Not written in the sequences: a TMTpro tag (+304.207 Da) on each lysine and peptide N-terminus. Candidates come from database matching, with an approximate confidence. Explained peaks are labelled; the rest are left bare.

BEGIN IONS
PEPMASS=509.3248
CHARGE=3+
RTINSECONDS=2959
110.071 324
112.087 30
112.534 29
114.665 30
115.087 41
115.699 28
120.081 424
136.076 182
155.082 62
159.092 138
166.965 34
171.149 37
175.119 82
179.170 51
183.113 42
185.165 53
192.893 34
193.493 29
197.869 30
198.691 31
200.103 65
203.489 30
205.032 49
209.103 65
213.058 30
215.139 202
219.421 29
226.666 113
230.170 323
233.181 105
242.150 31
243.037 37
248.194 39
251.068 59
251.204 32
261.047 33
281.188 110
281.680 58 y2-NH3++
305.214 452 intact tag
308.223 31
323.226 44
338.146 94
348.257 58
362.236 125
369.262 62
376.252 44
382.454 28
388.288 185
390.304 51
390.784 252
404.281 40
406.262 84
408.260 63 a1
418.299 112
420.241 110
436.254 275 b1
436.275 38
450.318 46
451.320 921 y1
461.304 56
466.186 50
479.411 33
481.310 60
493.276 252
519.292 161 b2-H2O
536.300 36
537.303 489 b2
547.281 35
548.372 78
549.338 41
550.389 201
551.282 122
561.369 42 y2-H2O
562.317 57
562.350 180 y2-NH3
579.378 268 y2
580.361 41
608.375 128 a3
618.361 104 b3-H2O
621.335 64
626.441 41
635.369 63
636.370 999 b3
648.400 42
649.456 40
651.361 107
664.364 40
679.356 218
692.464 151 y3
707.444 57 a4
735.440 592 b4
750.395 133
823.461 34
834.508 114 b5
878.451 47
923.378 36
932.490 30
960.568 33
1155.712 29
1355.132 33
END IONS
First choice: MTVVVLQK
Match probability: 99%
Mods: only the fixed ones
Elemental formula: C57[13C]14H126N12[15N]4O17S
Explained intensity: 44%
Cleavages seen: 7 of 7
Source protein: Zinc finger protein 644 (ZNF644, Q9H582)
Location: 836-843
Order taken from the database: none

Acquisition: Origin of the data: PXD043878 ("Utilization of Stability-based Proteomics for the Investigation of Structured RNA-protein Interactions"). The sample derives from Homo sapiens. Conditions of this sample: strain: LNCaP; material: nuclear lysate. enzyme=trypsin. The measurements used Orbitrap Exploris 480 as the mass spectrometer and HCD for fragmentation.